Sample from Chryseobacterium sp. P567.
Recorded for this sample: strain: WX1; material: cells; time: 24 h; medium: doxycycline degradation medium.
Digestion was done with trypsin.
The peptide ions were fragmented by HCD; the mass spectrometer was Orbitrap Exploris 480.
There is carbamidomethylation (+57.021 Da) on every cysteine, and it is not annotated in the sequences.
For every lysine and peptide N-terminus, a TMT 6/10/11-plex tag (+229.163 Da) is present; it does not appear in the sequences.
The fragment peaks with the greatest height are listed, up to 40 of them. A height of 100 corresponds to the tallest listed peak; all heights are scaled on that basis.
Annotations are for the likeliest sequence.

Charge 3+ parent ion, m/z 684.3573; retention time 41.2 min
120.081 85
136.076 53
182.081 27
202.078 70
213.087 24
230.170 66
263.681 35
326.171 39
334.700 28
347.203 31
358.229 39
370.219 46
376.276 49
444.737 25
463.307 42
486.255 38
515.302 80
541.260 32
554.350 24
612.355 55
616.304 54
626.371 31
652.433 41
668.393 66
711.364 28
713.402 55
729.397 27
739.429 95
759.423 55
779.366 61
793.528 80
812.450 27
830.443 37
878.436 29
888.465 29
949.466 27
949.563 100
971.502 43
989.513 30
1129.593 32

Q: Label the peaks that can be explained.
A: y3 347.20, y6 616.30, y7 779.37, y8 878.44, y9 949.47, b3 515.30, b4 612.36, b5 759.42, b6 888.47, b7 989.51, b7-H2O 971.50, immonium F 120.08, immonium Y 136.08, intact tag 230.17

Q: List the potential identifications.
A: AVDPFETLAVYGPDATR [secure, 99%]